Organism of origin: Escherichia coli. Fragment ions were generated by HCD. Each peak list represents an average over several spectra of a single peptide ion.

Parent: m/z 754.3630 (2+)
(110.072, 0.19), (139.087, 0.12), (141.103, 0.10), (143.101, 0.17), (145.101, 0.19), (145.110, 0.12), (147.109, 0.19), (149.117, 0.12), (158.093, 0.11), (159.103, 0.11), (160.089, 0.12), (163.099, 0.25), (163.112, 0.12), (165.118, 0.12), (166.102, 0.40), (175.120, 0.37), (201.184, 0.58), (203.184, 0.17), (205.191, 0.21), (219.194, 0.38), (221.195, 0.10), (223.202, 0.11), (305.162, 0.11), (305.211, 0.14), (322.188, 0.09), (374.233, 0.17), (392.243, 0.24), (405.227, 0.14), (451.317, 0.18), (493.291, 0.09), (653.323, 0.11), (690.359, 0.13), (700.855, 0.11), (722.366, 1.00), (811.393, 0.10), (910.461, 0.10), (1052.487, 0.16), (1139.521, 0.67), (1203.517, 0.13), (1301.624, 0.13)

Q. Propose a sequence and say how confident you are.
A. [iTRAQ8plex]-STC[Carbamidomethyl]TGVEM[Oxidation]FR
Match confidence: high

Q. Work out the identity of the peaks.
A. 175.12 y1 +R; 322.19 y2 +F; 392.24 b1 +[iTRAQ8plex]-S; 493.29 b2 +T; 653.32 b3 +C[Carbamidomethyl]; 811.39 b5 +TG; 910.46 b6 +V; 158.09 y1-NH3; 305.16 y2-NH3; 405.23 y3-CH4SO; 690.36 y6-CH4SO; 1052.49 y9-CH4SO; 722.37 parent-CH4SO++; 305.21 intact tag

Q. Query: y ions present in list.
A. y1 and y2.